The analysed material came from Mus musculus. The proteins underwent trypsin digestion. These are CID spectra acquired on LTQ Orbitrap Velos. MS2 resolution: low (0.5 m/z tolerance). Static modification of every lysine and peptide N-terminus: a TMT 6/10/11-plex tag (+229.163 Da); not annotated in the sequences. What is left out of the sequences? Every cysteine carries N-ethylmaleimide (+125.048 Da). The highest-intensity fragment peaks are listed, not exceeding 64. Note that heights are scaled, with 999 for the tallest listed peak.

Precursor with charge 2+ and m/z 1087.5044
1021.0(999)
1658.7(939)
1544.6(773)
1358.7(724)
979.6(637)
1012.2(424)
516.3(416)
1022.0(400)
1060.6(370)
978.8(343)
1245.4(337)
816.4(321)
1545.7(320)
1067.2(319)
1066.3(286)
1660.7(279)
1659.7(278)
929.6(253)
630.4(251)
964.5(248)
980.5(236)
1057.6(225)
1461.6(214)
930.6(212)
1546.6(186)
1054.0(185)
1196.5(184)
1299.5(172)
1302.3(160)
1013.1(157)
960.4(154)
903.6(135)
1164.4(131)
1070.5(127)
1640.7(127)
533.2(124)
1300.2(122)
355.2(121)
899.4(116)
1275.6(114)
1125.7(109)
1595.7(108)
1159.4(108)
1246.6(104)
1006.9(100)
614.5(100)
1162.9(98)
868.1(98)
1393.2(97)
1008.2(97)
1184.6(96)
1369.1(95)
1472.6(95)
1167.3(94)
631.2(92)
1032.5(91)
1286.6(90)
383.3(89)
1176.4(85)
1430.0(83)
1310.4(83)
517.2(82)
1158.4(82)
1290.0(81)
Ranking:
1) CVGVGESDGSIWNPDGID - probable
Mods: only the fixed ones
Chemical formula: C90[13C]4H141N22[15N]O34S
Theoretical neutral mass: 2172.9837 Da
Backbone bonds with an ion: 8 of 17
Order not shown by the fragments: C1-G3, G5-E6, S7-G9, P14-D18
Marked peaks: y_5 = 516.3; y_6 = 630.4; y_7 = 816.4; y_8 = 929.6; y_12 = 1275.6; y_14 = 1461.6; b_3 = 614.5; b_6 = 899.4; b_9 = 1158.4; b_10 = 1245.4; b_11 = 1358.7; b_12 = 1544.6; b_13 = 1658.7; b_13-18 = 1640.7; y_5 iso1 = 517.2; y_6 iso1 = 631.2; b_10 iso1 = 1246.6; b_12 iso1 = 1545.7; b_13 iso1 = 1659.7